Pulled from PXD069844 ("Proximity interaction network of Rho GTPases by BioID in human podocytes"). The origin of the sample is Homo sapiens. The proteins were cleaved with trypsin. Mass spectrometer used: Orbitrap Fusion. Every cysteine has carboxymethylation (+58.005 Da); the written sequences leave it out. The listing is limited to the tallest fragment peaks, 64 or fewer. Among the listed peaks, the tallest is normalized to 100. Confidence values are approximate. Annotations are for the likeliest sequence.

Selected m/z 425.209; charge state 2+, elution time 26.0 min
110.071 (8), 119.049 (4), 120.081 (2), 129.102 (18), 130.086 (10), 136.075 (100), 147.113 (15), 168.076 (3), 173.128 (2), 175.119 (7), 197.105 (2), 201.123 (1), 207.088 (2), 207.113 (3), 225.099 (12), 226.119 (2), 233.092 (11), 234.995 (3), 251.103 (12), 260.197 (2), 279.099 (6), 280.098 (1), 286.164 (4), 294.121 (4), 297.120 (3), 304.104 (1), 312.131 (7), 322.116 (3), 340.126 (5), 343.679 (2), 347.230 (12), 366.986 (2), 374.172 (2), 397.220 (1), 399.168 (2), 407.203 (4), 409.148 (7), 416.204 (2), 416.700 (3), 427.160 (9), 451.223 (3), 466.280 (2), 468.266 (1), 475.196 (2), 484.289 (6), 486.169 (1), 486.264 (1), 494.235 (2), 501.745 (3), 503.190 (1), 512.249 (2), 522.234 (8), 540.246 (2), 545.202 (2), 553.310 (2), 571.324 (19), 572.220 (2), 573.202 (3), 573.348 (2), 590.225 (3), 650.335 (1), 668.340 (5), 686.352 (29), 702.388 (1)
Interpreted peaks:
147.113 y1 +K
260.197 y2 +L
347.230 y3 +S
484.289 y4 +H
571.324 y5 +S
286.164 y5++
686.352 y6 +D
343.679 y6++
279.099 b2 +YD
503.190 b4 +SH
590.225 b5 +S
129.102 y1-H2O
130.086 y1-NH3
466.280 y4-H2O
553.310 y5-H2O
668.340 y6-H2O
572.220 b5-H2O
251.103 a2
475.196 a4
416.204 parent-H2O++
416.700 parent-NH3++
173.128 internal SL-CO
197.105 internal SH-CO
201.123 internal SL
207.088 internal SH-H2O
225.099 internal SH
294.121 internal SHS-H2O
312.131 internal SHS
322.116 internal DSH-H2O
340.126 internal DSH
427.160 internal DSHS
110.071 imm. H
136.075 imm. Y
Candidates:
#1 YDSHSLK (0.99)
Modifications: none; Formula: C37H56N10O13; Matched intensity: 77%